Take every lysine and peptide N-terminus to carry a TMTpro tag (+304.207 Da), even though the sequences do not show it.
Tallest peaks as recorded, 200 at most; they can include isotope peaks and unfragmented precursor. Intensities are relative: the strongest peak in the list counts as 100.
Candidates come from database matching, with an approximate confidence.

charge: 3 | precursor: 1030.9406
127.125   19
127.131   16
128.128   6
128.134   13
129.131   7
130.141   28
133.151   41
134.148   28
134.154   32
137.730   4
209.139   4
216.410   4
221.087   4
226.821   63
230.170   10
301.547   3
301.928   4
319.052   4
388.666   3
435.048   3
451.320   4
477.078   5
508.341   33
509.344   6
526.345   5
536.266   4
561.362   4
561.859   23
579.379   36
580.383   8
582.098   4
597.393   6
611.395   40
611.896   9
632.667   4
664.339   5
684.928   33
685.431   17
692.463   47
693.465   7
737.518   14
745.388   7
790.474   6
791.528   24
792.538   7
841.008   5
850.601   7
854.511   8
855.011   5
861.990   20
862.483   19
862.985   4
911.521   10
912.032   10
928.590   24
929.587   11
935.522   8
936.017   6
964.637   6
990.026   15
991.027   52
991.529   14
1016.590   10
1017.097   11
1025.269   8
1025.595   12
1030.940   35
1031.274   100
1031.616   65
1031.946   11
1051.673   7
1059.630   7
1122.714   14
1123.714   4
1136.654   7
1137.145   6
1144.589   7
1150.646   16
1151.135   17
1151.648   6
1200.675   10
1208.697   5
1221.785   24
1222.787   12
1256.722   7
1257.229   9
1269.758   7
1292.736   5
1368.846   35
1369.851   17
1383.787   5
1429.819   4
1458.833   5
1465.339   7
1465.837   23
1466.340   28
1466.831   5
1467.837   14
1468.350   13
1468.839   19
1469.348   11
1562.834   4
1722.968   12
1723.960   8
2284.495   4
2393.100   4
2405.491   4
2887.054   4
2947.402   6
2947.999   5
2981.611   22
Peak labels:
- precursor^3+ iso1, 1031.27
- precursor^3+ iso2, 1031.62
- y4, 692.46
- reporter ion, 133.15
- b6^2+, 611.40
- y3, 579.38
- precursor^3+, 1030.94
- b7, 1368.85
- b7^2+, 684.93
- y2, 508.34
- reporter ion, 134.15
- reporter ion, 134.15
- reporter ion, 130.14
- b6, 1221.79
- y6, 928.59
- y5, 791.53
- b5^2+, 561.86
- y15^2+, 861.99
- reporter ion, 127.13
- b7^2+ iso1, 685.43
- b7 iso1, 1369.85
- reporter ion, 127.13
- b17^2+, 1150.65
- b5, 1122.71
- b1, 737.52
- reporter ion, 128.13
- y15, 1722.97
- precursor-NH3^3+ iso1, 1025.60
- b6 iso1, 1222.79
- y6 iso1, 929.59
- precursor^3+ iso3, 1031.95
- b15^2+ iso1, 1017.10
- b15^2+, 1016.59
- b13^2+, 911.52
- b6^2+ iso1, 611.90
- b19^2+ iso1, 1257.23
- y15 iso1, 1723.96
- b11^2+, 854.51
- precursor-NH3^3+, 1025.27
- y16^2+, 935.52
- y3 iso1, 580.38
- b2, 850.60
- reporter ion, 129.13
- b4, 1051.67
- y4 iso1, 693.47
- b19^2+, 1256.72
- y9, 1269.76
- y7, 1059.63
- y5 iso1, 792.54
- b3, 964.64
- b10^2+, 790.47
- reporter ion, 128.13
- y16^2+ iso1, 936.02
- y2 iso1, 509.34
- b4^2+, 526.35
- b11^2+ iso1, 855.01
- y1, 451.32
- b5 iso1, 1123.71
Possible sequences: {"KLNSAVFPGGQGGPLMHVIAGK": "99%"}
Theoretical neutral mass: 3089.7994 Da; Precursor mass error: +0.2 ppm; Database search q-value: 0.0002

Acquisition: Proteins were digested with trypsin. What were the spectra measured on? Orbitrap Fusion Lumos.